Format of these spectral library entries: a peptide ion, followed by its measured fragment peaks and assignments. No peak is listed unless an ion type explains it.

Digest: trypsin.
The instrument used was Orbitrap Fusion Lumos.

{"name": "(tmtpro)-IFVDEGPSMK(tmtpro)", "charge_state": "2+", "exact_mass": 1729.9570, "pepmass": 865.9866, "ions": [[305.214, 32.1, "intact tag"], [362.172, 1.0, "internal-FVD"], [390.303, 44.3, "a1"], [418.298, 100.0, "b1"], [451.320, 47.2, "y1"], [537.372, 7.3, "a2"], [565.367, 59.0, "b2"], [582.360, 19.6, "y2"], [636.439, 9.5, "a3"], [664.435, 36.7, "b3"], [766.444, 50.2, "y4"], [779.461, 68.4, "b4"], [805.455, 3.1, "y5-H2O"], [823.466, 71.0, "y5"], [856.979, 10.4, "p-H2O++"], [880.509, 8.1, "a5"], [908.504, 38.9, "b5"], [934.497, 17.3, "y6-H2O"], [952.508, 48.2, "y6"], [965.525, 27.0, "b6"], [1049.526, 4.7, "y7-H2O"], [1050.514, 2.4, "y7-NH3"], [1062.573, 1.9, "b7"], [1067.535, 43.5, "y7"], [1121.618, 3.4, "a8"], [1131.603, 6.0, "b8-H2O"], [1148.595, 1.9, "y8-H2O"], [1149.610, 13.5, "b8"], [1166.605, 22.0, "y8"], [1252.657, 4.8, "a9"], [1262.640, 7.2, "b9-H2O"], [1280.650, 10.3, "b9"], [1295.661, 3.3, "y9-H2O"], [1313.671, 44.8, "y9"]]}
Reliability: 99%

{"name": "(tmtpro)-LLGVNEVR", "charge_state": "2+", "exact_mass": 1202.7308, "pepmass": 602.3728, "ions": [[175.119, 49.7, "y1"], [257.160, 12.8, "y2-NH3"], [274.187, 100.0, "y2"], [305.214, 16.6, "intact tag"], [343.161, 6.8, "internal-VNE"], [390.303, 19.1, "a1"], [403.230, 5.4, "y3"], [418.299, 52.3, "b1"], [500.245, 16.6, "y4-NH3"], [517.270, 9.7, "y4"], [531.382, 32.6, "b2"], [588.403, 50.3, "b3"], [593.367, 6.0, "p-H2O++"], [616.338, 4.4, "y5"], [656.336, 4.5, "y6-NH3"], [659.478, 7.5, "a4"], [673.360, 25.1, "y6"], [687.472, 38.1, "b4"], [769.419, 6.7, "y7-NH3"], [786.444, 41.7, "y7"], [801.515, 31.4, "b5"], [902.561, 10.8, "a6"], [930.557, 58.3, "b6"]]}
Reliability: 99%

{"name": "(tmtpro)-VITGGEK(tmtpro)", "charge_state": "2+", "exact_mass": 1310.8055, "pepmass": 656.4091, "ions": [[305.214, 28.4, "intact tag"], [376.288, 32.6, "a1"], [404.282, 100.0, "b1"], [451.320, 41.5, "y1"], [517.366, 41.2, "b2"], [580.366, 7.3, "y2"], [618.415, 25.8, "b3"], [637.387, 11.8, "y3"], [675.441, 11.4, "b4"], [694.405, 32.0, "y4"], [732.458, 6.6, "b5"], [795.453, 61.8, "y5"], [833.508, 4.7, "a6"], [861.495, 20.1, "b6"], [908.537, 51.0, "y6"]]}
Reliability: 98%

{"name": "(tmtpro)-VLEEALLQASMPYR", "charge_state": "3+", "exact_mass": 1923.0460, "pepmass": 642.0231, "ions": [[175.118, 9.8, "y1"], [242.149, 9.8, "internal-LQ"], [404.281, 18.8, "b1"], [418.206, 25.4, "y3-NH3"], [435.234, 25.5, "y3"], [517.365, 18.3, "b2"], [566.273, 11.4, "y4"], [646.407, 31.8, "b3"], [653.304, 44.5, "y5"], [724.343, 57.0, "y6"], [775.447, 55.6, "b4"], [835.376, 13.7, "y7-NH3"], [846.484, 100.0, "b5"], [852.400, 58.9, "y7"], [959.570, 41.2, "b6"], [965.482, 25.0, "y8"], [1078.567, 8.0, "y9"]]}
Reliability: 99%

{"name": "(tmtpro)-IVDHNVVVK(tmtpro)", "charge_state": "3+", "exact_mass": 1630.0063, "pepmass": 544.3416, "ions": [[110.071, 18.6, "immonium H"], [305.214, 13.8, "intact tag"], [385.230, 26.6, "b4++"], [390.304, 5.2, "a1"], [418.299, 43.5, "b1"], [442.251, 53.6, "b5++"], [451.320, 100.0, "y1"], [491.784, 10.2, "b6++"], [550.388, 23.6, "y2"], [632.394, 36.2, "b3"], [649.461, 14.2, "y3"], [748.527, 5.5, "y4"], [769.457, 3.7, "b4"]]}
Reliability: 99%

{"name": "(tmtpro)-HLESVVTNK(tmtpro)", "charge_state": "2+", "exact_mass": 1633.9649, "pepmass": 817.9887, "ions": [[305.214, 36.9, "intact tag"], [414.278, 35.3, "a1"], [442.273, 100.0, "b1"], [451.319, 33.8, "y1"], [527.361, 9.7, "a2"], [555.356, 50.8, "b2"], [565.362, 38.1, "y2"], [648.396, 5.2, "y3-H2O"], [656.404, 6.9, "a3"], [666.410, 88.3, "y3"], [684.398, 70.8, "b3"], [753.418, 18.7, "b4-H2O"], [765.478, 57.8, "y4"], [771.430, 46.3, "b4"], [808.981, 22.6, "p-H2O++"], [842.506, 13.9, "a5"], [852.487, 25.6, "b5-H2O"], [864.548, 20.5, "y5"], [870.499, 59.9, "b5"], [941.574, 6.0, "a6"], [951.576, 49.6, "y6"], [969.567, 74.6, "b6"], [1052.600, 10.2, "b7-H2O"], [1070.619, 19.2, "b7"], [1080.620, 46.0, "y7"], [1184.655, 14.7, "b8"], [1193.701, 45.0, "y8"]]}
Reliability: 99%